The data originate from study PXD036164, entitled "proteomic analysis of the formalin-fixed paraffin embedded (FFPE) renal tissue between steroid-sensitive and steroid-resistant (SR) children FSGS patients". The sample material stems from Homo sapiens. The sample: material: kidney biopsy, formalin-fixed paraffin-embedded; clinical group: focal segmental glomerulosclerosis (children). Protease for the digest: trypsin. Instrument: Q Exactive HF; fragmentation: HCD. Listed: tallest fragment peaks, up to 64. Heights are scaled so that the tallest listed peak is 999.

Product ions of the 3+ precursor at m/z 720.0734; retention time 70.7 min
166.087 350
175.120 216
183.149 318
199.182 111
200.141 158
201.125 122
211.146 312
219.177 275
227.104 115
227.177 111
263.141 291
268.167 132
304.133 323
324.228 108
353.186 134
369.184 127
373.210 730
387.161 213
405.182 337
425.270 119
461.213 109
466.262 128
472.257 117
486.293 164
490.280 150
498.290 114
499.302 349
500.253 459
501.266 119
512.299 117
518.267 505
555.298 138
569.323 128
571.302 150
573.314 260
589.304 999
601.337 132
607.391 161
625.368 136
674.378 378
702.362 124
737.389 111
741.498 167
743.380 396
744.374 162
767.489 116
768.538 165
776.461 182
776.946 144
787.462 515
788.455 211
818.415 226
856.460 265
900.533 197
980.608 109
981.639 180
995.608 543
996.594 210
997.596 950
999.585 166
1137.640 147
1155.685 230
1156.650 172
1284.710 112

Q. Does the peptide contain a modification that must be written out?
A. Yes. Mods: carbamidomethylation on the N-terminus and oxidation on M2.

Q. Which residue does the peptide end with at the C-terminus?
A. Lysine, i.e. K.

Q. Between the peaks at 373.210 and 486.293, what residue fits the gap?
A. It works out to 113.083, which fits leucine or isoleucine (L/I) (residue mass 113.084).

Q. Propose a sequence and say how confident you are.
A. (cam)-VM(ox)TIAPGLFGTPLLTSLPEK
Estimated confidence: 90%
Alternative assignments: none close

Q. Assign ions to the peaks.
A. 373.21 y3 | 486.29 y4 | 674.38 y6 | 787.46 y7 | 900.53 y8 | 997.60 y9 | 499.30 y9^2+ | 1155.69 y11 | 304.13 b2 | 405.18 b3 | 518.27 b4 | 589.30 b5 | 743.38 b7 | 856.46 b8 | 1137.64 y11-18 | 569.32 y11-18^2+ | 1284.71 y12-18 | 776.95 y15-17^2+ | 500.25 b4-18 | 183.15 int. PL-28 | 199.18 int. LL-28 | 201.13 int. SL | 211.15 int. PL | 227.10 int. PE | 227.18 int. LL | 268.17 int. PGL | 324.23 int. PLL | 472.26 int. PGLFG

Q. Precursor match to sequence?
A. Theoretical m/z 720.0658; mass error +10.6 ppm.

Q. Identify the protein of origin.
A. 3-hydroxyacyl-CoA dehydrogenase type-2 (HSD17B10, Q99714), residues 193 to 212.